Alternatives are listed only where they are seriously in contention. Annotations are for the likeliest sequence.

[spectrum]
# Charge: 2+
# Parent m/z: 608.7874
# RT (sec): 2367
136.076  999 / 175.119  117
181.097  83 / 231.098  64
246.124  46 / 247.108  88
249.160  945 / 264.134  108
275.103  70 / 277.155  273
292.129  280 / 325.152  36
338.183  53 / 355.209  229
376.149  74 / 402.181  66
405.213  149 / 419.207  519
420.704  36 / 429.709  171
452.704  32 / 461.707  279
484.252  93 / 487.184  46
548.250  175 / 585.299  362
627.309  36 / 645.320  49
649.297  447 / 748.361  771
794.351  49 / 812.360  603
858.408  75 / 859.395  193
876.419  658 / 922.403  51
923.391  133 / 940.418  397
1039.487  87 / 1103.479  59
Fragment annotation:
136.076	Y immonium
175.119	y1
231.098	internal TE
249.160	a2
264.134	internal YQ-CO
277.155	b2
292.129	internal YQ
325.152	y5^2+
355.209	y3-CH4SO
402.181	y3-NH3
405.213	b3
419.207	y3
461.707	y7-H2O^2+
484.252	y4-CH4SO
548.250	y4
585.299	y5-CH4SO
649.297	y5
748.361	y6-CH4SO
794.351	y6-H2O
812.360	y6
876.419	y7-CH4SO
922.403	y7-H2O
923.391	y7-NH3
940.418	y7
1039.487	y8-CH4SO
1103.479	y8
Best match: LYQYTEPM[Oxidation]R
ID confidence: near certain
Modified residues: oxidation on M8; Molecular formula: C54H81N13O17S; Bond coverage: 7 of 8

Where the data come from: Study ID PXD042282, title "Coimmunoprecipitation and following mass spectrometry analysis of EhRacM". In terms of species, the sample is from Entamoeba histolytica HM-1:IMSS. Experimental condition: strain: HM-1:IMSS; material: trophozoites; genotype: HA-EhRacM overexpression; treatment: DSP crosslinking; medium: BIS medium; extract: anti-HA co-immunoprecipitation eluate. The enzyme used for digestion was trypsin. Source instrument: Orbitrap Fusion Lumos.